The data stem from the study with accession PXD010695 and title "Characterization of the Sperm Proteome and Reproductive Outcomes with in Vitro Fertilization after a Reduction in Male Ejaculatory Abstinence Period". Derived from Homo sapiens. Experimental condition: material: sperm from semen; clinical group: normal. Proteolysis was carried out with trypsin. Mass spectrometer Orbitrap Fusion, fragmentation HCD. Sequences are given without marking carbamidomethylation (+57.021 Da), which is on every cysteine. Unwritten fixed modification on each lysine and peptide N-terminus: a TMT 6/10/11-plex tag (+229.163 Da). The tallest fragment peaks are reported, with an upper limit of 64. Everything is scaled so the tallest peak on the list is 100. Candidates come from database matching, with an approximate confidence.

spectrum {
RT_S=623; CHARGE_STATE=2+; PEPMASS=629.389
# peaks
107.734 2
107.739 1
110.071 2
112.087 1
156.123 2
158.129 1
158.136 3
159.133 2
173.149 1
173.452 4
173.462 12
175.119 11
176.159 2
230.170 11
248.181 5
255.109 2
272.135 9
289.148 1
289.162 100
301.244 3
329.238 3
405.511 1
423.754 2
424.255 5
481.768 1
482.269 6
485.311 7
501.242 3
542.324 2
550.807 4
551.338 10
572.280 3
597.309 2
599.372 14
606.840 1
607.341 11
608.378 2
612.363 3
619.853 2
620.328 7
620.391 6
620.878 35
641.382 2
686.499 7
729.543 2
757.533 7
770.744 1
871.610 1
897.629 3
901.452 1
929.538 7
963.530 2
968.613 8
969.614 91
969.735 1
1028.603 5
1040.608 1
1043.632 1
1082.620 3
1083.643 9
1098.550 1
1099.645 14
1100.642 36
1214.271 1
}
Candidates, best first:
1. VKAPDNR - confident, 98%
Explained intensity: 59%
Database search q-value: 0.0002
Source protein: Dolichyl-diphosphooligosaccharide--protein glycosyltransferase subunit STT3B (STT3B, Q8TCJ2)
Measured neutral mass: 1256.763 Da
Residues the ladder does not order: P4-D5
Assignments: 112.09 imm R-NH3, 175.12 y1, 230.17 tag ion, 272.14 y2-NH3, 289.16 y2, 301.24 a1, 329.24 b1, 485.31 b5^2+, 501.24 y4, 572.28 y5, 620.88 prec-NH3^2+, 641.38 int(KAPD), 686.50 b2, 729.54 a3, 757.53 b3, 929.54 y6, 969.61 b5